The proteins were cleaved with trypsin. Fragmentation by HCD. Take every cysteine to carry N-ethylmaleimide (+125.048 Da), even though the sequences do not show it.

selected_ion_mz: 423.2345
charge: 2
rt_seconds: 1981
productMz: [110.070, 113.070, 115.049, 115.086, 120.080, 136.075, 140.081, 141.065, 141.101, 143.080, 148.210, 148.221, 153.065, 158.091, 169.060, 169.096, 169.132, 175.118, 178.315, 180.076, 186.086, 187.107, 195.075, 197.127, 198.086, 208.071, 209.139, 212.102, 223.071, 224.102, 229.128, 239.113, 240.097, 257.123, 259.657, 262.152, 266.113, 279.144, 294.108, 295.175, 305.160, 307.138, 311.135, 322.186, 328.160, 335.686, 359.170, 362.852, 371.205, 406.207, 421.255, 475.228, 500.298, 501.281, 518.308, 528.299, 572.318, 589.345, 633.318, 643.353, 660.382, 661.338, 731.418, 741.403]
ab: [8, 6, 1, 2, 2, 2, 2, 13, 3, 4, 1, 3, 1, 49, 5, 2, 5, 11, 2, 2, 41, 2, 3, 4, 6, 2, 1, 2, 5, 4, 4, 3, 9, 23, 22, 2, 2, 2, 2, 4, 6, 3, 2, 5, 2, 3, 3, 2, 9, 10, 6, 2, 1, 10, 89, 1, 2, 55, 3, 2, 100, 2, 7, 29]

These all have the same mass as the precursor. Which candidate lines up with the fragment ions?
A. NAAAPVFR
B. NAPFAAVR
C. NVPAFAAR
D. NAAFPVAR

Candidate A. Tally of matched b and y ions: 12 for A, 4 for B, 2 for C and 7 for D.

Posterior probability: 0.99
Peak assignments: 115.086 -> internal AA-CO, 120.080 -> immonium F, 141.101 -> internal AP-CO, 143.080 -> internal AA, 158.091 -> a2, 169.060 -> b2-NH3, 169.096 -> internal AP, 169.132 -> internal PV-CO, 175.118 -> y1, 186.086 -> b2, 197.127 -> internal PV, 229.128 -> a3, 239.113 -> b3-H2O, 240.097 -> b3-NH3, 257.123 -> b3, 259.657 -> y4++, 295.175 -> y5++, 305.160 -> y2-NH3, 311.135 -> b4-NH3, 322.186 -> y2, 328.160 -> b4, 421.255 -> y3, 500.298 -> y4-H2O, 501.281 -> y4-NH3, 518.308 -> y4, 572.318 -> y5-NH3, 589.345 -> y5, 643.353 -> y6-NH3, 660.382 -> y6, 731.418 -> y7